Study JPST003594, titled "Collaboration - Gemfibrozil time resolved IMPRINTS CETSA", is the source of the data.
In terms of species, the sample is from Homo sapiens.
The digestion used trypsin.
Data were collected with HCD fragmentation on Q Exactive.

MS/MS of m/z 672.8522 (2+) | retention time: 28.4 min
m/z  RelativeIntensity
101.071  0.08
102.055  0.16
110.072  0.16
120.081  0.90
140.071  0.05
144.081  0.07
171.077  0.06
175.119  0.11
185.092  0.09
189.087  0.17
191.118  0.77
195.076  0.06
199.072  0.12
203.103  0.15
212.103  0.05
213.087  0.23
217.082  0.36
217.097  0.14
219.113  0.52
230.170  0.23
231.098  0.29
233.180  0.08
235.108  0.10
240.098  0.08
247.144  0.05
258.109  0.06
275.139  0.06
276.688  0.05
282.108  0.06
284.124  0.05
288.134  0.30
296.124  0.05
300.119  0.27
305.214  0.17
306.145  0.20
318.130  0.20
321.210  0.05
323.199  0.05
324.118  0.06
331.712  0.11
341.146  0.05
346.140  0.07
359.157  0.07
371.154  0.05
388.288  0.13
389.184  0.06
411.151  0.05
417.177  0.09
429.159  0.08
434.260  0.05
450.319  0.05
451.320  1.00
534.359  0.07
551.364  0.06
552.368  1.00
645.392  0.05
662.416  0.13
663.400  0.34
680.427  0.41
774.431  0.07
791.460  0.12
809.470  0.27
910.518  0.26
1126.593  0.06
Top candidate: AFSETEQTK(tmtpro) 99%
Calculated monoisotopic mass: 1343.6894 Da
Share of listed intensity explained: 80%
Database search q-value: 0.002
Peak labels: 552.368: y2, 451.320: y1, 120.081: imm. F, 191.118: a2, 219.113: b2, 680.427: y3, 217.082: int(SE), 663.400: y3-NH3, 288.134: b3-H2O, 231.098: int(ET), 300.119: int(SET-H2O), 809.470: y4, 910.518: y5, 213.087: int(ET-H2O), 306.145: b3, 318.130: int(SET), 305.214: tag ion, 189.087: int(SE-CO), 102.055: imm. E, 203.103: int(ET-CO), 217.097: int(FS-H2O), 662.416: y3-H2O, 199.072: int(SE-H2O), 791.460: y4-H2O, 235.108: int(FS), 417.177: b4-H2O, 240.098: int(EQ-H2O), 101.071: imm. Q, 534.359: y2-H2O, 359.157: int(TEQ), 258.109: int(EQ), 1126.593: y7, 341.146: int(TEQ-H2O)